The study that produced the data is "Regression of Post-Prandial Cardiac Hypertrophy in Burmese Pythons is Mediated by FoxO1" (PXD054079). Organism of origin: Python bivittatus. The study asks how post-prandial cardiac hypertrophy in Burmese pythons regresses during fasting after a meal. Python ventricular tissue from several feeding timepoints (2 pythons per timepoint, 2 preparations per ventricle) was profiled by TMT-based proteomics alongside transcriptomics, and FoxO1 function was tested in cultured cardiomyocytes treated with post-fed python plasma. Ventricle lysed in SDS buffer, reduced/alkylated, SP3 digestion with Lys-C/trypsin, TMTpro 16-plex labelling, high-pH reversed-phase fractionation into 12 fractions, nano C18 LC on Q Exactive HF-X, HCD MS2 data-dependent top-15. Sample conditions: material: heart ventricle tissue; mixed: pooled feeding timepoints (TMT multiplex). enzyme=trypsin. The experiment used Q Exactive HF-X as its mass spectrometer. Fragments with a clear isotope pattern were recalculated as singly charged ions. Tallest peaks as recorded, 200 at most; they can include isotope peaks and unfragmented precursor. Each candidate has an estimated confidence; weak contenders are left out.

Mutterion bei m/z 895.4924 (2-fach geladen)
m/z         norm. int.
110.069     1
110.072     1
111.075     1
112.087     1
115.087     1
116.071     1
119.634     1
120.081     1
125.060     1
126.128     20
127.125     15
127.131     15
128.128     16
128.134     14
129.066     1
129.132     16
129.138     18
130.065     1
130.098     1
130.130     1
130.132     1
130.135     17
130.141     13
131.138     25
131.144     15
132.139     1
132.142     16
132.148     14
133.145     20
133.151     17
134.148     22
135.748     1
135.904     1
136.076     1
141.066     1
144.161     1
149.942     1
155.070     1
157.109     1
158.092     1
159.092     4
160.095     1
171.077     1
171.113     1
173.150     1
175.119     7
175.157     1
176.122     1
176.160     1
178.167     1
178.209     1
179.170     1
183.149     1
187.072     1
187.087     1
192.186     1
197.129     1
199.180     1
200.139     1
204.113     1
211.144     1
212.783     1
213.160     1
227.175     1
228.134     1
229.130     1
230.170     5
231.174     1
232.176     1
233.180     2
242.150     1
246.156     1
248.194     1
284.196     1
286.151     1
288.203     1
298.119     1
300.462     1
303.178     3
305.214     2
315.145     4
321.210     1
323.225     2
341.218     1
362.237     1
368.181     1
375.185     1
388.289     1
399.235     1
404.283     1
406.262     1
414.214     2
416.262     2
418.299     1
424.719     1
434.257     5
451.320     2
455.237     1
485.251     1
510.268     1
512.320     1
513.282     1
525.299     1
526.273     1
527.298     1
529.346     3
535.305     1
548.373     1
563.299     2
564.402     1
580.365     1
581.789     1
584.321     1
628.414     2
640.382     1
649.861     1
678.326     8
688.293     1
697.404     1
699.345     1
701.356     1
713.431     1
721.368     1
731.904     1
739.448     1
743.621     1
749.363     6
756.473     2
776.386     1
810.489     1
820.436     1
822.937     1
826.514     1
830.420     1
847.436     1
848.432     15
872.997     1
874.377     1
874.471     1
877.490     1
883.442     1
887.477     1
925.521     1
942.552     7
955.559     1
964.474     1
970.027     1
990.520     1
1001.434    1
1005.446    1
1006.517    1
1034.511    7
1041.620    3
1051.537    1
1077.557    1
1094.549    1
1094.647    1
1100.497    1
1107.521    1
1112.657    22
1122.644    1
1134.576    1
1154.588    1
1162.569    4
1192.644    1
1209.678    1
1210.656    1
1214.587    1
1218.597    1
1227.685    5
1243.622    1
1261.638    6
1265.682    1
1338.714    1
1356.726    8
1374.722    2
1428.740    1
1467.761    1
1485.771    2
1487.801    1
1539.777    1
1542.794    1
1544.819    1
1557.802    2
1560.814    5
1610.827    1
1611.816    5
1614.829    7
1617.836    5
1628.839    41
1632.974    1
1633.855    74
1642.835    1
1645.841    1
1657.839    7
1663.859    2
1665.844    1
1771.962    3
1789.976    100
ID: [TMTpro]-EEDAVWQVIIGAR (high)
Mass error: +0.4 ppm | Matched intensity: 72% | Cleavages seen: 12 of 12 | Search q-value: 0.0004 | Source protein: Direct IAP-binding protein with low pI (DIABLO, A0A9F2MX15) | Order taken from the database: none
Annotation:
175.119: y(1)
246.156: y(2)
303.178: y(3)
416.262: y(4)
529.346: y(5)
628.414: y(6)
756.473: y(7)
942.552: y(8)
1041.620: y(9)
1112.657: y(10)
1227.685: y(11)
1356.726: y(12)
434.257: b(1)
563.299: b(2)
678.326: b(3)
749.363: b(4)
848.432: b(5)
1034.511: b(6)
1162.569: b(7)
1261.638: b(8)
1374.722: b(9)
1487.801: b(10)
1544.819: b(11)
157.109: y(1)-H2O
158.092: y(1)-NH3
229.130: y(2)-NH3
286.151: y(3)-NH3
399.235: y(4)-NH3
512.320: y(5)-NH3
739.448: y(7)-NH3
925.521: y(8)-NH3
1209.678: y(11)-H2O
1210.656: y(11)-NH3
1338.714: y(12)-H2O
830.420: b(5)-H2O
1243.622: b(8)-H2O
406.262: a(1)
535.305: a(2)
721.368: a(4)
820.436: a(5)
1006.517: a(6)
1134.576: a(7)
1789.976: precursor
242.150: internal IGA
284.196: internal IIG
341.218: internal QVI
414.214: internal VWQ
485.251: internal AVWQ
513.282: internal VWQV
527.298: internal WQVI
112.087: Imm-R-NH3
159.092: Imm-W
305.214: cleaved tag
126.128: reporter
127.125: reporter
127.131: reporter
128.128: reporter
128.134: reporter
129.132: reporter
129.138: reporter
130.130: reporter
130.132: reporter
130.135: reporter
130.141: reporter
131.138: reporter
131.144: reporter
132.139: reporter
132.142: reporter
132.148: reporter
133.145: reporter
133.151: reporter
134.148: reporter
160.095: Imm-W iso1
176.122: y(1) iso1